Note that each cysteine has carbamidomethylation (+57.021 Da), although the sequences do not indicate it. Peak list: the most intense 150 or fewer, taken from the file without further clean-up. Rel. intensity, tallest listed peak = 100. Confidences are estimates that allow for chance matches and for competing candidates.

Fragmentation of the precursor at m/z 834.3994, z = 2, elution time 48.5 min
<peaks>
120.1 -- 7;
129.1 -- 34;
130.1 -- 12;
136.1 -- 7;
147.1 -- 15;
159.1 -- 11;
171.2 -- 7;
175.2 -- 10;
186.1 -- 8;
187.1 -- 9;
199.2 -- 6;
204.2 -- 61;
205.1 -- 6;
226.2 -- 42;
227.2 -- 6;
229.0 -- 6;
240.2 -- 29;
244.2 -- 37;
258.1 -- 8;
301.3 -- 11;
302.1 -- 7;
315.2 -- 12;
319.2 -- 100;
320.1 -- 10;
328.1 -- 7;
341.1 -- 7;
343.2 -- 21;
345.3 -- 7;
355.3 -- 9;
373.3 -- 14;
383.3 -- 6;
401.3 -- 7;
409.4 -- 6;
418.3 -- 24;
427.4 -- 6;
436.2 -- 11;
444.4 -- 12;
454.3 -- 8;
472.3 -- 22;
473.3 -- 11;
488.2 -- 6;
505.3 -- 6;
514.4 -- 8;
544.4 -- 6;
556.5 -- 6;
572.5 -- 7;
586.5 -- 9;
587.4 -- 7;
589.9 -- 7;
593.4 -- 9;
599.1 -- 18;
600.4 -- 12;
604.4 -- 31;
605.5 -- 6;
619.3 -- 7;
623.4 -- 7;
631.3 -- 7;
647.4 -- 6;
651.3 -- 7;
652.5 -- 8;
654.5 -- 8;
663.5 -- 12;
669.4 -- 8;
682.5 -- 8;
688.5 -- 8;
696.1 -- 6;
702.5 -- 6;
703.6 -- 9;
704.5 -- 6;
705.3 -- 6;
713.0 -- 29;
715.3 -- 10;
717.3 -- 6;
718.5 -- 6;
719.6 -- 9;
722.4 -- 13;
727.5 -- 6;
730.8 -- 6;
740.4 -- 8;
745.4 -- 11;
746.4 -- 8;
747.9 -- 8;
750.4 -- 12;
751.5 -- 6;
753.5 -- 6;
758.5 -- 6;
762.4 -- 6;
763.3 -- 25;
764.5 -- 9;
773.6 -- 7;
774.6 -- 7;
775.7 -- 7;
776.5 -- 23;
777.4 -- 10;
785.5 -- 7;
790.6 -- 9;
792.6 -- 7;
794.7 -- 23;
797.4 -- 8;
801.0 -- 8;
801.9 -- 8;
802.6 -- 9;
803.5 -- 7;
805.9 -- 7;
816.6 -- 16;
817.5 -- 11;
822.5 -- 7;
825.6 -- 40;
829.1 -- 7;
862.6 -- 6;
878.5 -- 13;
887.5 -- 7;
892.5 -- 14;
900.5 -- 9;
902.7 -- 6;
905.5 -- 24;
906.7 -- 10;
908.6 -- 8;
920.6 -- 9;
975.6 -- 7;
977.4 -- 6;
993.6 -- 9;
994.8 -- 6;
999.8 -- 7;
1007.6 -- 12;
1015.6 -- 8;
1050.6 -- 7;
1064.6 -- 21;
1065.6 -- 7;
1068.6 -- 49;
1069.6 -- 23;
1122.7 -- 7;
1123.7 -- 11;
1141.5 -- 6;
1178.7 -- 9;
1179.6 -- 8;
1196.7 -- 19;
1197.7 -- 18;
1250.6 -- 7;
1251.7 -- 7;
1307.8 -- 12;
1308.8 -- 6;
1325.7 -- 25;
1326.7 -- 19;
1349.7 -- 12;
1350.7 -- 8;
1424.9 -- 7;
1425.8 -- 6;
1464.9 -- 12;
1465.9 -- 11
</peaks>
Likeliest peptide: GSVVEKYEGDWVN[Deamidated]GK
Posterior probability: 99%
Molecular formula: C74H110N18O26; Theoretical neutral mass: 1666.7839 Da; Mass error: +0.2 ppm; Backbone bonds with an ion: 12 of 14; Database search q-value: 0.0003; Observed mass: 1666.784 Da; Stretches of unproven order: S2-V3, G9-D10
Annotated peaks:
319.2 y3+
204.2 y2+
1068.6 y9+
226.2 b3-H2O+
825.6 precursor-H2O++
244.2 b3+
129.1 y1-H2O+
604.4 y5+
713.0 y12++
763.3 b7+
1325.7 y11+
418.3 y4+
905.5 y8+
776.5 y7+
1069.6 y9+ 13C
472.3 b5+
1064.6 b10+
343.2 b4+
1196.7 y10+
1326.7 y11+ 13C
599.1 y10++
1197.7 y10+ 13C
147.1 y1+
892.5 b8+
315.2 a4+
600.4 b6+
1349.7 b12+
663.5 y11++
444.4 a5+ or y8-H2O++
745.4 b7-H2O+
159.1 W immonium
301.3 y3-H2O+
906.7 y8+ 13C
777.4 y7+ 13C
454.3 b5-H2O+
1350.7 b12+ 13C
1250.6 b11+
1050.6 y9-H2O+
136.1 Y immonium
887.5 y8-H2O+
1065.6 b10+ 13C
805.9 y14++
1251.7 b11+ 13C
401.3 y4-NH3+
702.5 y6-NH3+
605.5 y5+ 13C

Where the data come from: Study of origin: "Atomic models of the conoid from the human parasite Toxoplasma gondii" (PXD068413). Organism: Toxoplasma gondii. Peptides were produced with trypsin as the protease. The instrument used was Orbitrap Eclipse. Expect fragment mass errors of up to 0.5 m/z.